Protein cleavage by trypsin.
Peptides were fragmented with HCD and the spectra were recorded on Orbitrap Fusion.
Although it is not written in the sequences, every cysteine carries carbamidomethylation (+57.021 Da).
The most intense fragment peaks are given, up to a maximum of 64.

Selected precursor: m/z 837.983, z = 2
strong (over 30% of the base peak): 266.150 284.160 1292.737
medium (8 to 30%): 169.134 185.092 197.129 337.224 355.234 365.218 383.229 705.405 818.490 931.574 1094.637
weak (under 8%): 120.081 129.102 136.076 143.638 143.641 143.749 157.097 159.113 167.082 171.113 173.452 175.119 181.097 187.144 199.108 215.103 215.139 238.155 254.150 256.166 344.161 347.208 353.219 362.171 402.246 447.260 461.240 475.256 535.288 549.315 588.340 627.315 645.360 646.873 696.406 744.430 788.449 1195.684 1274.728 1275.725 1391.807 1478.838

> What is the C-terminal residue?
The residue is arginine (R).

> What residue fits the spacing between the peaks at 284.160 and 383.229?
The distance between the peaks is 99.069, which fits the residue mass of valine (V), 99.068.

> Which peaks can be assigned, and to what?
175.119 -> y_1, 402.246 -> y_3, 549.315 -> y_4, 705.405 -> y_6, 818.490 -> y_7, 931.574 -> y_8, 1094.637 -> y_9, 1195.684 -> y_10, 1292.737 -> y_11, 646.873 -> y_11++, 1391.807 -> y_12, 696.406 -> y_12++, 1478.838 -> y_13, 788.449 -> y_14++, 197.129 -> b_2, 284.160 -> b_3, 383.229 -> b_4, 1274.728 -> y_11-H2O, 266.150 -> b_3-H2O, 365.218 -> b_4-H2O, 169.134 -> a_2, 256.166 -> a_3, 355.234 -> a_4, 129.102 -> internal GV-CO, 157.097 -> internal GV, 167.082 -> internal PS-H2O, 171.113 -> internal LG, 181.097 -> internal PT-H2O, 185.092 -> internal PS, 199.108 -> internal PT, 344.161 -> internal PTY-H2O, 362.171 -> internal PTY, 447.260 -> internal YILG, 461.240 -> internal VPTY, 475.256 -> internal PTYI, 588.340 -> internal PTYIL, 645.360 -> internal PTYILG, 120.081 -> imm(F), 136.076 -> imm(Y), 1275.725 -> y_11-H2O 13C

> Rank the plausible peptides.
VPSVPTYILGVFNLR (0.99)

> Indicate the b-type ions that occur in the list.
b2, b3 and b4.

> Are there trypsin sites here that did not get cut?
Count: 0.

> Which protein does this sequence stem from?
Chemotaxis protein CheW (CFH80_06985, A0A2D3WHN6, Sulfurospirillum cavolei), residues 58 to 72; it is shared, with other genes numbering 1.

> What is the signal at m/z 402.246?
m/z 402.246: y_3, the last 3 residues (NLR), charge 1+.